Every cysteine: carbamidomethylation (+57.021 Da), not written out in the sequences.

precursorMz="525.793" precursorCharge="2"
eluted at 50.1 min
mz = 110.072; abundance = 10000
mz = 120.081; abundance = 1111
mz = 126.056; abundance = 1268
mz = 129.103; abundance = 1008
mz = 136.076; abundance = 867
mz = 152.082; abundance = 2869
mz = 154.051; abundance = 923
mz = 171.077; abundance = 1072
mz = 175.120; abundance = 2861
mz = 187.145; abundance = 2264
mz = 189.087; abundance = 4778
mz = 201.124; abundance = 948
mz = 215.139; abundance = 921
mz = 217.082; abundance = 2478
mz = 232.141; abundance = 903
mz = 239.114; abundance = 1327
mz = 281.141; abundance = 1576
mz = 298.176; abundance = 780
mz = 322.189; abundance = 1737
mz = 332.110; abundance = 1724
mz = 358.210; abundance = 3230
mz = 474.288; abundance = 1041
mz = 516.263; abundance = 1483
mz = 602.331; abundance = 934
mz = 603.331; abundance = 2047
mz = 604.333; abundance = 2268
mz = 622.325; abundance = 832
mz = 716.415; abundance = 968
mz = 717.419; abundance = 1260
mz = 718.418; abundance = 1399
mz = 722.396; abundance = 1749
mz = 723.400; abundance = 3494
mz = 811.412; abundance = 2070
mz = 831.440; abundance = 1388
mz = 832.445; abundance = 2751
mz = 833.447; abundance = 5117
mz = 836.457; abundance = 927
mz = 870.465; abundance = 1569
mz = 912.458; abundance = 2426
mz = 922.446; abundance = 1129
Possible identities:
* ITTITYPNK (probable)
PTMs: none
Elemental formula: C48H79N11O15
Monoisotopic mass: 1049.5757 Da
Explained intensity: 14%
Bonds covered: 3 of 8
Protein: Dolichyl-diphosphooligosaccharide--protein glycosyltransferase subunit 2 (A0A8R2AKK8)
Order taken from the database: I1-T2, T3-I4, T5-Y6, P7-K9
Annotation:
m/z 129.103: y1-H2O
m/z 136.076: Y immonium
m/z 187.145: a2
m/z 215.139: b2
m/z 298.176: b3-H2O
m/z 358.210: y3
m/z 622.325: y5
m/z 836.457: y7

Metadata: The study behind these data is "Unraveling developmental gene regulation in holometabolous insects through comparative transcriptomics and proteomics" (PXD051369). Material from Bombyx mori was analysed. Experimental condition: material: whole animal; time: pupa, day 3 post-pupation; stage: pupa. Protein digestion was performed with trypsin. Data were collected with HCD fragmentation on Orbitrap Exploris 480.